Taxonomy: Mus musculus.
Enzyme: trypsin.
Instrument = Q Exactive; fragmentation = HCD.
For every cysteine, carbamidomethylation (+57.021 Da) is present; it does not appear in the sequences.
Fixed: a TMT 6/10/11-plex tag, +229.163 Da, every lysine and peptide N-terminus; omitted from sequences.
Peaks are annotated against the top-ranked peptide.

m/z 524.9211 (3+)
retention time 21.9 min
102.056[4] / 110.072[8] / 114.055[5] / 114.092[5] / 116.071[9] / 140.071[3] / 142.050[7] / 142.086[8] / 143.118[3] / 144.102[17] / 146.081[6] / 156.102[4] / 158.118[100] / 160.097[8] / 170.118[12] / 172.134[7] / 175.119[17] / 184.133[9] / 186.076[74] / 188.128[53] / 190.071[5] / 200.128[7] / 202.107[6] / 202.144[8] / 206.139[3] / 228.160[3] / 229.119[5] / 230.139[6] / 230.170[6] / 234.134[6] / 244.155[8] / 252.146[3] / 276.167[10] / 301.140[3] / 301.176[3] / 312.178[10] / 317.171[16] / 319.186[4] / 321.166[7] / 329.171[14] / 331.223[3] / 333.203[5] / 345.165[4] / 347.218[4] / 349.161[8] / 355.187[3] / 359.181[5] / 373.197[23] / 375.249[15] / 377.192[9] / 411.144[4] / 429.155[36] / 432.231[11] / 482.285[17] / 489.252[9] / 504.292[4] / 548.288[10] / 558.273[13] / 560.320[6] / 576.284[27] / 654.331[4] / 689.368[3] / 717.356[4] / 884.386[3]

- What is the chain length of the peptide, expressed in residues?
  A total of 13 residues.

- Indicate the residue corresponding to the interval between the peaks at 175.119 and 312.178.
  The separation is 137.059, consistent with histidine (H) at residue mass 137.059.

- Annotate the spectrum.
  175.12 y1+ +R, 312.18 y2+ +H, 482.29 y4+ +GI, 654.33 y6+ +GD, 884.39 y8+ +DD, 432.23 b2+ +SD, 489.25 b3+ +G, 576.28 b4+ +S, 689.37 b5+ +L, 558.27 b4-H2O+, 548.29 a4+, 110.07 Imm-H, 230.17 cleaved tag

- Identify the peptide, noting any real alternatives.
  SDGSLDDGDGIHR
Conf.: 99%

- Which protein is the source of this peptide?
  Serine incorporator 1 (Serinc1, Q9QZI8), residues 361 to 373.

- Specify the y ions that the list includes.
  y1, y2, y4, y6 and y8.

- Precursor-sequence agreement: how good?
  With a calculated m/z of 524.9199, the error comes to +2.3 ppm.

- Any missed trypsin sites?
  Count: 0.